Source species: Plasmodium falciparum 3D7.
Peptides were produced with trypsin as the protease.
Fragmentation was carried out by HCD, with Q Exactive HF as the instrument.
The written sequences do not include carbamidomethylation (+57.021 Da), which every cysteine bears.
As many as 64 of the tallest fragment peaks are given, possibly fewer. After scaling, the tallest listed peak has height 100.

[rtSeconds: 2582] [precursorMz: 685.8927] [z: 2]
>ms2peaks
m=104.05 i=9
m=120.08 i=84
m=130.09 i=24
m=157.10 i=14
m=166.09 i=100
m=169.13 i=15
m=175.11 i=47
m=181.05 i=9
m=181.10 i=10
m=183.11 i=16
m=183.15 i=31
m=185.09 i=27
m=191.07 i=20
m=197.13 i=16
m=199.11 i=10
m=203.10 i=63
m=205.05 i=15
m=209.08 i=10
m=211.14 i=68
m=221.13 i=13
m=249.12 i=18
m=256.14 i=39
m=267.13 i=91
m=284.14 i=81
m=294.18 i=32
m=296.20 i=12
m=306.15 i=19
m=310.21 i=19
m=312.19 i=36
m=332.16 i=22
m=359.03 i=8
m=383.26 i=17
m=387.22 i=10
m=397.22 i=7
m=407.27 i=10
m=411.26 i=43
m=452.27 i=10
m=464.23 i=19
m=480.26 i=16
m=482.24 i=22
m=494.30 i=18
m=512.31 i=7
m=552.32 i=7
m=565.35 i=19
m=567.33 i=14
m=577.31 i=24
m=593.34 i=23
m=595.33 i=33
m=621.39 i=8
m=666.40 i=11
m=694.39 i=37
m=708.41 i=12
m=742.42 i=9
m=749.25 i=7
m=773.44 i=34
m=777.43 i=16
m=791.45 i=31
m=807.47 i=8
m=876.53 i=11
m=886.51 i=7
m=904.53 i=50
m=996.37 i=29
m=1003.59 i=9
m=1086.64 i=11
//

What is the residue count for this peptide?
Length: 12 residues.

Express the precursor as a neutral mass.
1369.771 Da [(m/z − 1.00728) × 2].

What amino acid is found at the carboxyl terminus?
Phenylalanine, written F.

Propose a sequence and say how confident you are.
LPVPWPTLVTTF - confident, 99%

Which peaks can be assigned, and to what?
y(1) 166.09
y(2) 267.13
b(2) 211.14
b(3) 310.21
b(4) 407.27
b(5) 593.34
b(7) 791.45
b(8) 904.53
b(9) 1003.59
y(2)-H2O 249.12
b(7)-H2O 773.44
b(8)-H2O 886.51
b(10)-H2O 1086.64
a(2) 183.15
a(5) 565.35
a(8) 876.53
int. PVP 294.18
int. PTL 312.19
int. PTLV 411.26
int. PVPW 480.26
int. PWPT 482.24
int. PTLVT 512.31
int. PVPWP 577.31
int. PWPTL 595.33
int. PWPTLV 694.39
immonium F 120.08

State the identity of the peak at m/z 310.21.
The ion observed at m/z 310.21 is b(3). It represents the first 3 residues (LPV), charge 1+.

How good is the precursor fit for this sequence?
+4.6 ppm, based on a calculated m/z of 685.8896.